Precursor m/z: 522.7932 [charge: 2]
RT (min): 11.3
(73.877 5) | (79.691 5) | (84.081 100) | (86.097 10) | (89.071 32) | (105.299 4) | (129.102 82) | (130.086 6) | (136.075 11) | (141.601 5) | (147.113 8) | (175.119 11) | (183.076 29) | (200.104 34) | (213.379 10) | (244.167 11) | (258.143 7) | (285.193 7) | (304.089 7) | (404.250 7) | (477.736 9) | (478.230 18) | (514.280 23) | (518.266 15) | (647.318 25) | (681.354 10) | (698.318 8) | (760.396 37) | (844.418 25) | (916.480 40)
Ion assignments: 84.081: imm(K-17), 86.097: imm(L/I), 175.119: y1, 285.193: b3, 514.280: precursor-17(2+), 518.266: y4, 647.318: y5, 760.396: y6, 916.480: y8
Call: KGVIEQTNR
Reliability: confident, 99%
Could also be: n/a
Mods: none; Elemental formula: C43H77N15O15; Precursor mass error: -0.5 ppm; Explained intensity: 44%; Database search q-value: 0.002; Order not shown by the fragments: G2-V3, Q6-N8

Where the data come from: Species of origin: Maribacter sp. MAR_2009_72. Sample conditions: strain: MAR_2009_72 (DSM 29384); material: cells; medium: HaHa_100V with 0.3 g/L casamino acids; treatment: galactose; dose: 2 g/L; time: harvest at OD600 0.25. Digestion was done with trypsin. Fragmentation by HCD; spectra measured on Q Exactive HF.